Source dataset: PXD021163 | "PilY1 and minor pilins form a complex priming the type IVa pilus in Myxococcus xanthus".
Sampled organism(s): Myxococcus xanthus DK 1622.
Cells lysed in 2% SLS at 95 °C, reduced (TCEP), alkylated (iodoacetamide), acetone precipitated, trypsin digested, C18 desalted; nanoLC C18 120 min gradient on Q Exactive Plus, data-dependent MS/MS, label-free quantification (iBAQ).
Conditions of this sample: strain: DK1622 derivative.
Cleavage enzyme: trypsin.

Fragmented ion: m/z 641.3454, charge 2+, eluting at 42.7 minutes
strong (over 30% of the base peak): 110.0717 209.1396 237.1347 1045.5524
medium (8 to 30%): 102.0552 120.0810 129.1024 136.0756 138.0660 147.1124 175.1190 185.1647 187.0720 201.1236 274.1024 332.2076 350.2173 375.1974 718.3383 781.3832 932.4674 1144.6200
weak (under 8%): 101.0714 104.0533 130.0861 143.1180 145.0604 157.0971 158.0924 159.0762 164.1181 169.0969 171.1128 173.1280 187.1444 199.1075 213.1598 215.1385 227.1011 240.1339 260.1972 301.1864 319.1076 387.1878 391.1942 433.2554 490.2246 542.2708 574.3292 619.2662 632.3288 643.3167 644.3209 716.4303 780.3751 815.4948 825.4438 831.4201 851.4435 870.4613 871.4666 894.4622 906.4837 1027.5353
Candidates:
1. HVLTLVEDAER [0.99]
Mods: none; Mass error: +2.9 ppm; Bond coverage: 9 of 10; From protein: Glycosyl transferase, group 1 family protein (MXAN_6195, Q1CZ47); Position in protein: 338-348; Measured neutral mass: 1280.676 Da
Peak annotations:
m/z 175.1190: y1
m/z 375.1974: y3
m/z 490.2246: y4
m/z 619.2662: y5
m/z 718.3383: y6
m/z 831.4201: y7
m/z 932.4674: y8
m/z 1045.5524: y9
m/z 1144.6200: y10
m/z 237.1347: b2
m/z 350.2173: b3
m/z 158.0924: y1-NH3
m/z 1027.5353: y9-H2O
m/z 433.2554: b4-H2O
m/z 209.1396: a2
m/z 159.0762: DA-CO internal
m/z 185.1647: VL-CO internal
m/z 187.0720: DA internal
m/z 187.1444: LT-CO internal
m/z 213.1598: VL internal
m/z 215.1385: LT internal
m/z 102.0552: imm. E
m/z 110.0717: imm. H